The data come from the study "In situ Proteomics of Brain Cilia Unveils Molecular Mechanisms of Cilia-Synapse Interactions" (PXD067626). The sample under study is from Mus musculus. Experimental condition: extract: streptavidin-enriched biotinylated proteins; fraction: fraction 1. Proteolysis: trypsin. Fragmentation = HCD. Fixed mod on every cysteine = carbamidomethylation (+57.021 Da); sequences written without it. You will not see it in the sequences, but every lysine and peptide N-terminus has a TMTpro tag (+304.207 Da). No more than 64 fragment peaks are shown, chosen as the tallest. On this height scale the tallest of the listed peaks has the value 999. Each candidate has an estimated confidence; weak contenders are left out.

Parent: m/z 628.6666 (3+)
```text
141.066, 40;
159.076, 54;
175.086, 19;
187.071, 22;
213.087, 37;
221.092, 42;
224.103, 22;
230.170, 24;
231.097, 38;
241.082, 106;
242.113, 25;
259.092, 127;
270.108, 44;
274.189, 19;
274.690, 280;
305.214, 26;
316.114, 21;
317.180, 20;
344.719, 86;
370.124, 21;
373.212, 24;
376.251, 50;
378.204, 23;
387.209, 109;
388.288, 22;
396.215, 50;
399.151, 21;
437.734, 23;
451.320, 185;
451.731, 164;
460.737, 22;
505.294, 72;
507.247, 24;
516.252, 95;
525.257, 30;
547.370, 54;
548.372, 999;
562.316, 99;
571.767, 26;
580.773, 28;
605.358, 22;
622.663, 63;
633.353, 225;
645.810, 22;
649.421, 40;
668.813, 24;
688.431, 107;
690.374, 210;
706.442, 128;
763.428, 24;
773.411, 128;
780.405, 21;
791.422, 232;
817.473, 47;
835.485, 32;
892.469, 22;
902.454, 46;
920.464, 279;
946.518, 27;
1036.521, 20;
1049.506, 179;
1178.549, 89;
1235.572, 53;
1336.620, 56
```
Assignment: AEGAGTEEEGTPK
Confidence: secure
Mods: only the fixed ones
Calculated monoisotopic mass: 1882.9769 Da
Precursor mass error: +0.6 ppm
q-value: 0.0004
From protein: Brain acid soluble protein 1 (Basp1, Q91XV3)
Protein positions: 26-38
Taxon: Mus musculus
Precursor neutral mass: 1882.978 Da
Residues whose order the peaks leave open: none
Labelled peaks:
141.07  int. GT-H2O
159.08  int. GT
187.07  int. EG
213.09  int. TE-H2O
231.10  int. TE
241.08  int. EE-H2O
259.09  int. EE
274.69  y2^2+
305.21  intact tag
316.11  int. EEG
344.72  y4-H2O^2+
376.25  b1
451.32  y1
505.29  b2
548.37  y2
562.32  b3
605.36  a4
622.66  precursor-H2O^3+
633.35  b4
649.42  y3
688.43  y4-H2O
690.37  b5
706.44  y4
763.43  a6
773.41  b6-H2O
791.42  b6
817.47  y5-H2O
835.49  y5
892.47  a7
902.45  b7-H2O
920.46  b7
946.52  y6-H2O
1049.51  b8
1178.55  b9
1235.57  b10
1336.62  b11